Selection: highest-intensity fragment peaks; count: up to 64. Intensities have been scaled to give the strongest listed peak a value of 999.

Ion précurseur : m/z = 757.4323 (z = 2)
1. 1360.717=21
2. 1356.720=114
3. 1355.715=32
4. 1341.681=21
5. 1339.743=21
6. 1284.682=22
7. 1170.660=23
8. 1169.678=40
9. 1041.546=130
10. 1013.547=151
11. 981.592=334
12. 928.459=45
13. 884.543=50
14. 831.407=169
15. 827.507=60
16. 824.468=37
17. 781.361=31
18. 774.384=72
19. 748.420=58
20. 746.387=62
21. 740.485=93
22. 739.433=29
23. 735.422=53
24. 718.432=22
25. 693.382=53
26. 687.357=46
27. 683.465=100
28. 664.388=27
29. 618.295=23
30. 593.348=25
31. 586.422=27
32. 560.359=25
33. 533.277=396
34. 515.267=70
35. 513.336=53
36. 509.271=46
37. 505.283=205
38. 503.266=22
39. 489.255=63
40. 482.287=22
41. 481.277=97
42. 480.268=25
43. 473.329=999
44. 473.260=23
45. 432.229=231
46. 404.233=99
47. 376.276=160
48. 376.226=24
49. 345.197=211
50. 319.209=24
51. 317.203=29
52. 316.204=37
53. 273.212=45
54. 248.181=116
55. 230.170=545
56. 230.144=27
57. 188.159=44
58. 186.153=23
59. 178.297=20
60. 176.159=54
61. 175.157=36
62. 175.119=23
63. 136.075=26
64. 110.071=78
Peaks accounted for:
473.329: y(2)
230.170: cleaved tag
533.277: b(3)
981.592: y(8)
432.229: b(2)
345.197: b(1)
505.283: a(3)
831.407: b(7)
376.276: y(1)
1013.547: a(9)
1041.546: b(9)
683.465: y(4)
404.233: a(2)
740.485: y(5)
774.384: b(6)
515.267: b(3)-H2O
746.387: a(6)
884.543: y(7)
687.357: b(5)
509.271: int PGSGPL
928.459: b(8)
1169.678: y(10)
317.203: a(1)
Top hit: [TMT6plex]-DSTPGSGPLPK[TMT6plex] (prob. 0.99)
Modifications: a TMT 6/10/11-plex tag on the N-terminus and a TMT 6/10/11-plex tag on K11 | Elemental formula: C61[13C]8H114N14[15N]2O21 | Monoisotopic mass: 1512.8554 Da | Explained intensity: 73% | Protein match: Splicing factor, arginine/serine-rich 19 (Scaf1, Q5U4C3) | Taxon: Mus musculus | Neutral mass: 1512.850 Da

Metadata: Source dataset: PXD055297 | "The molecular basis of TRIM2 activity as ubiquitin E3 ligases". The study covers Homo sapiens and Mus musculus. The sample: method: TMT isobaric labelling, high pH reversed-phase fractionation, nanoLC-MS/MS DDA; fraction: fraction 10. Enzymatic digestion was performed using trypsin. Which fragmentation method? HCD.